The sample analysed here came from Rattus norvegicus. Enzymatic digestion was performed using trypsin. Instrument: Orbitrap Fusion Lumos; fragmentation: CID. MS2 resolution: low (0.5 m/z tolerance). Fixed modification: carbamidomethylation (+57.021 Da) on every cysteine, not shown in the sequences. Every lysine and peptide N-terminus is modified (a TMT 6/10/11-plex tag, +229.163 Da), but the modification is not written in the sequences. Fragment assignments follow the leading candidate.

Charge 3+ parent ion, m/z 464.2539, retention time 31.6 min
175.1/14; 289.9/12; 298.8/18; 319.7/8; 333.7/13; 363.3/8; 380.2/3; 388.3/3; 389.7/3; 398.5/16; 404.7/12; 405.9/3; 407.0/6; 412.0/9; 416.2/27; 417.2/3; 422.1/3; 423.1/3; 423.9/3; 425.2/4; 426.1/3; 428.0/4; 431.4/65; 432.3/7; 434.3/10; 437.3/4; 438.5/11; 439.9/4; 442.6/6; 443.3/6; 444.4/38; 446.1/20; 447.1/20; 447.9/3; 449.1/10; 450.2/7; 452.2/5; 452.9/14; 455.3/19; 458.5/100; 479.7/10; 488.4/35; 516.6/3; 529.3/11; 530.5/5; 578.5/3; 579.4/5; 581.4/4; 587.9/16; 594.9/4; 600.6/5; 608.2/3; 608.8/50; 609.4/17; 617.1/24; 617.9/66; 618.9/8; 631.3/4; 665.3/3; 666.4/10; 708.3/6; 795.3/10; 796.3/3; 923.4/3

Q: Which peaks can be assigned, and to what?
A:
175.1,y1 +R
298.8,y4²⁺ +QHR
431.4,y6²⁺ +HE
488.4,y7²⁺ +L
416.2,b2 +GE
529.3,b3 +L
666.4,b4 +H
333.7,b4²⁺
795.3,b5 +E
398.5,b5²⁺
923.4,b6 +Q
608.8,b8²⁺ +HR
708.3,y5-NH3
479.7,y7-NH3²⁺ or y7-H2O²⁺
458.5,p-H2O³⁺
417.2,b2 13C
796.3,b5 13C

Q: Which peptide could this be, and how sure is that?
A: GELHEQHRR
Assignment confidence: 99%

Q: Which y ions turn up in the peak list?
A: y1, y4, y6 and y7.

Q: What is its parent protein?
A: Dedicator of cytokinesis 8 (Dock8, A0A8I6A829), residues 1910 to 1918; it is shared, with other genes numbering 1.

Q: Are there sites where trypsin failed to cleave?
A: The peptide has 1, after R8.